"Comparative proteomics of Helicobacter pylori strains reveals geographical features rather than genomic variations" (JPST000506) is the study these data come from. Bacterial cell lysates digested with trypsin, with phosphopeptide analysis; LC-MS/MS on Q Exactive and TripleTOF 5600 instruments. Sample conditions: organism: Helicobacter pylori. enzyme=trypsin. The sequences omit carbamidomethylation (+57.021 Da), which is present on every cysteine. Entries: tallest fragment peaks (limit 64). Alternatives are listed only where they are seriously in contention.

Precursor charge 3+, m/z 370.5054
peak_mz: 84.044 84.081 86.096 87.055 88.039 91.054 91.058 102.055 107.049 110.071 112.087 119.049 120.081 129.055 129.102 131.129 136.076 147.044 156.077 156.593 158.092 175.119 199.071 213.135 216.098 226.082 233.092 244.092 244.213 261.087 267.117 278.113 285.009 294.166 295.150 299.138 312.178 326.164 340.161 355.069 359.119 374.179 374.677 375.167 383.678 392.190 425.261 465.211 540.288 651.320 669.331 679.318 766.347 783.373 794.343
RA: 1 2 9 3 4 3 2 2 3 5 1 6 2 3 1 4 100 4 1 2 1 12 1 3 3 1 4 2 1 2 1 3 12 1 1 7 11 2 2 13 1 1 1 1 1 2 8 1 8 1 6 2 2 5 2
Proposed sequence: YYNEDIHR
Conf.: high, 99%
Next best: n/a
Elemental formula: C49H68N14O16
Error: +0.5 ppm
Bond coverage: 6 of 7
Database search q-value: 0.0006
Observed mass: 1108.494 Da
Annotated peaks:
* 84.044 = imm. E-H2O
* 86.096 = imm. L/I
* 87.055 = imm. N
* 88.039 = imm. D
* 102.055 = imm. E
* 110.071 = imm. H
* 112.087 = imm. R-NH3
* 136.076 = imm. Y
* 156.593 = y2++
* 158.092 = y1-NH3
* 175.119 = y1
* 213.135 = y3++
* 216.098 = int(NE-CO)
* 226.082 = int(NE-H2O)
* 244.092 = int(NE)
* 278.113 = int(YN)
* 294.166 = y2-H2O
* 295.150 = y2-NH3
* 299.138 = a2
* 312.178 = y2
* 326.164 = y5-H2O++
* 359.119 = int(NED)
* 383.678 = y6-NH3++
* 392.190 = y6++
* 425.261 = y3
* 465.211 = y7-NH3++
* 540.288 = y4
* 651.320 = y5-H2O
* 669.331 = y5
* 766.347 = y6-NH3
* 783.373 = y6